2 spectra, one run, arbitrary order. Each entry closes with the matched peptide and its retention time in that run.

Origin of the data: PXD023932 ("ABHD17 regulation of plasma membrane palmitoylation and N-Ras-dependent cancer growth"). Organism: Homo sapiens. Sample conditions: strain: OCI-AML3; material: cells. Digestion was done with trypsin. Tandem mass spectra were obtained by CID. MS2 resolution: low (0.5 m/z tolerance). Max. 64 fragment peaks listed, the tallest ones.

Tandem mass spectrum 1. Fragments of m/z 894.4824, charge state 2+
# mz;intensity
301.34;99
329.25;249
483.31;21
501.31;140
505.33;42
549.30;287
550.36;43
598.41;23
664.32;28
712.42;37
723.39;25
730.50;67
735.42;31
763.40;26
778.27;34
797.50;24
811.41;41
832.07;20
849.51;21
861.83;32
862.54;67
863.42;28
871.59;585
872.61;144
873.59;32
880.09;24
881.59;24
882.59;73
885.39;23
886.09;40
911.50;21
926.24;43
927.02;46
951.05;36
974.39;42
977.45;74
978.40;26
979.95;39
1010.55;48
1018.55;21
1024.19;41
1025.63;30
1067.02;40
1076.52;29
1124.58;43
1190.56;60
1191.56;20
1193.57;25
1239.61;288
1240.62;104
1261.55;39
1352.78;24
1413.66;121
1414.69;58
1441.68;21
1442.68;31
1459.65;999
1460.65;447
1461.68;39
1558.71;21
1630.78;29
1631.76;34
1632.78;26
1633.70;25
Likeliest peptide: (tmt)-VPTANVS(fo)VVDLTC(cam)R
Confidence: high, 90%
Fragment assignments: 301.34 -> a1, 329.25 -> b1, 549.30 -> y4, 550.36 -> y4 13C, 598.41 -> b4, 664.32 -> y5, 712.42 -> b5, 730.50 -> y13^2, 763.40 -> y6, 811.41 -> b6, 862.54 -> y7, 863.42 -> y7 13C, 977.45 -> y8, 978.40 -> y8 13C, 1025.63 -> b8, 1076.52 -> y9, 1124.58 -> b9, 1190.56 -> y10, 1191.56 -> y10 13C, 1239.61 -> b10, 1240.62 -> b10 13C, 1261.55 -> y11, 1352.78 -> b11, 1441.68 -> y13-H2O, 1442.68 -> y13-NH3, 1459.65 -> y13, 1460.65 -> y13 13C
Eluted at 114.5 min

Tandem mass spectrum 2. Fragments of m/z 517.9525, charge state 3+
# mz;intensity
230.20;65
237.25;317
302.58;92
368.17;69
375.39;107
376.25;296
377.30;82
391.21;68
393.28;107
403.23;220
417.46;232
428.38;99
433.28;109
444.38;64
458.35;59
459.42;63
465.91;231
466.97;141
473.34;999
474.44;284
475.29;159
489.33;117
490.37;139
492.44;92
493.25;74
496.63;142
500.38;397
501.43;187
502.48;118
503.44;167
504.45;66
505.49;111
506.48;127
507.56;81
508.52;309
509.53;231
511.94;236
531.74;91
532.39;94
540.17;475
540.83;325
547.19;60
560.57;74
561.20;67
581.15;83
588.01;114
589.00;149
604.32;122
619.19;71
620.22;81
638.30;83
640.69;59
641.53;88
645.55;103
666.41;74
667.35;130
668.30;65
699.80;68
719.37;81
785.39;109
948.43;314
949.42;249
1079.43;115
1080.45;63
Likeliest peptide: NYIQSLTQMPK(tmt)
Confidence: very high, 99%
Fragment assignments: 237.25 -> y2^2, 376.25 -> y1, 377.30 -> y1 13C, 391.21 -> b3, 417.46 -> y5^2, 473.34 -> y2, 474.44 -> y2 13C, 511.94 -> prec-H2O^3, 540.17 -> b9^2, 581.15 -> y8^2, 589.00 -> b10^2, 604.32 -> y3, 638.30 -> y9^2, 719.37 -> b6 or y10^2, 948.43 -> b8, 1079.43 -> b9, 1080.45 -> b9 13C
Eluted at 109.3 min